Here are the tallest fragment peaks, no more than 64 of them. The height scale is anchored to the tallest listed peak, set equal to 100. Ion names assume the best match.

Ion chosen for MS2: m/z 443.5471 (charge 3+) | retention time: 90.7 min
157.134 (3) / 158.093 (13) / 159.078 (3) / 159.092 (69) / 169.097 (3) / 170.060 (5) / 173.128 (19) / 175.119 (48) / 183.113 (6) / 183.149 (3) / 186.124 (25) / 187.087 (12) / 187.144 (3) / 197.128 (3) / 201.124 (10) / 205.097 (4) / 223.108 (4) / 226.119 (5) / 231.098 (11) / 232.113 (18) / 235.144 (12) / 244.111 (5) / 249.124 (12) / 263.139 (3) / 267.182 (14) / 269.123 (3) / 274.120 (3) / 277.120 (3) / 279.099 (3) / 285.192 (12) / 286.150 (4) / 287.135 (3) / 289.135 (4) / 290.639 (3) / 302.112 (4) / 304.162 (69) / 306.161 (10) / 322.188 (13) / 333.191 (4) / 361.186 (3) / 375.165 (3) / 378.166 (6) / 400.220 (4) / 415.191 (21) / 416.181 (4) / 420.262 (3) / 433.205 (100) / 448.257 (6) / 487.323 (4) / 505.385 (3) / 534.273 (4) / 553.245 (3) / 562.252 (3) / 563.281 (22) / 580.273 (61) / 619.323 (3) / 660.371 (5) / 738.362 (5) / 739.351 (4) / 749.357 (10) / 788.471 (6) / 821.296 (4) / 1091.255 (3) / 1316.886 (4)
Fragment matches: 175.119 y1 +R, 304.162 y2 +E, 433.205 y3 +E, 580.273 y4 +F, 290.639 y4(2+), 186.124 b2 +GK, 285.192 b3 +V, 448.257 b4 +Y, 563.281 b5 +D, 749.357 b6 +W, 158.093 y1-NH3, 286.150 y2-H2O, 287.135 y2-NH3, 415.191 y3-H2O, 416.181 y3-NH3, 375.165 y5-NH3(2+), 169.097 b2-NH3, 267.182 b3-H2O, 420.262 a4, 235.144 internal-VY-CO, 249.124 internal-FE-CO, 263.139 internal-VY, 274.120 internal-DW-CO, 277.120 internal-FE, 279.099 internal-YD, 302.112 internal-DW, 378.166 internal-VYD, 159.092 Imm-W
Rank 1: GKVYDWFEER
Match probability: 99%
PTMs: none
Chemical formula: C62H85N15O18
Intensity explained: 72%
Bond coverage: 8 of 9
Measured neutral mass: 1327.619 Da
Order not fixed by the main ion series: G1-K2

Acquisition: The digesting enzyme was trypsin. Fragmentation by HCD; spectra measured on Q Exactive.